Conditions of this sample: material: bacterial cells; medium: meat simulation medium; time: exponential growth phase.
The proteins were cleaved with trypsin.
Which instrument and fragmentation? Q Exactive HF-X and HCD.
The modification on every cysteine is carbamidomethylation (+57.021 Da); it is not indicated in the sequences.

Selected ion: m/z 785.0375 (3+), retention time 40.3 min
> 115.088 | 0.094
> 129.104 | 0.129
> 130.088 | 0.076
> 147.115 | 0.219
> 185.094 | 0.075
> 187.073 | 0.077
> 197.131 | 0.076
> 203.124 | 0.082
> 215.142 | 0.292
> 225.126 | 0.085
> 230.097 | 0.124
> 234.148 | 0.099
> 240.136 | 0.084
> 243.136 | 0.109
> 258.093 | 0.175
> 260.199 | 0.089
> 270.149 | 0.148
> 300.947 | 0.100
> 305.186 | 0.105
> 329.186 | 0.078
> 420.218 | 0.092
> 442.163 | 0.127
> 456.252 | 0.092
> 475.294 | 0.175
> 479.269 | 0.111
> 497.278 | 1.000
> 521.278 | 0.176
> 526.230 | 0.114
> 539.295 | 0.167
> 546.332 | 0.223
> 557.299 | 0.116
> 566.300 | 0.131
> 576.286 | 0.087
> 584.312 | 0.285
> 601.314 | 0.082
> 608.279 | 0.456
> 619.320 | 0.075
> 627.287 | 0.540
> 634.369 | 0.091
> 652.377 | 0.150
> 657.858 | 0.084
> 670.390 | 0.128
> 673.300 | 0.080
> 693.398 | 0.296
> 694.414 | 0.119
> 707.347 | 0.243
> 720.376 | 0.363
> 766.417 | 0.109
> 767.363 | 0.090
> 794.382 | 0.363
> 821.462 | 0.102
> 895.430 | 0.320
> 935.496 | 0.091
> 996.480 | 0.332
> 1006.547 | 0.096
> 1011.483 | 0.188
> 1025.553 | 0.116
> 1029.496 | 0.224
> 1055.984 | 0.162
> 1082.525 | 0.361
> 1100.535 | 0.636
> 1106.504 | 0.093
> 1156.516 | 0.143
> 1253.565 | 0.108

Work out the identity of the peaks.
y1 +K: 147.12
y2 +S: 234.15
y3 +A: 305.19
y4 +D: 420.22
y6 +GM: 608.28
y7 +V: 707.35
y8 +S: 794.38
y9 +T: 895.43
y10 +T: 996.48
y11 +C: 1156.52
y12 +P: 1253.57
y12 2+: 627.29
y20 2+: 1055.98
b2 +EL: 243.14
b9: 1029.50
b10 +A: 1100.54
y1-H2O: 129.10
y1-NH3: 130.09
b2-H2O: 225.13
b9-H2O: 1011.48
b10-H2O: 1082.53
a2: 215.14
DA internal: 187.07
PC-CO internal: 230.10
PC internal: 258.09

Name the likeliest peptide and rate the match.
ELEELRGSDAPCTTSVGMDASK, 99%

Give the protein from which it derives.
Acetaldehyde dehydrogenase (Acetylating) (RAK27_04075, A0AAW9K6A1, Carnobacterium maltaromaticum), residues 451 to 472.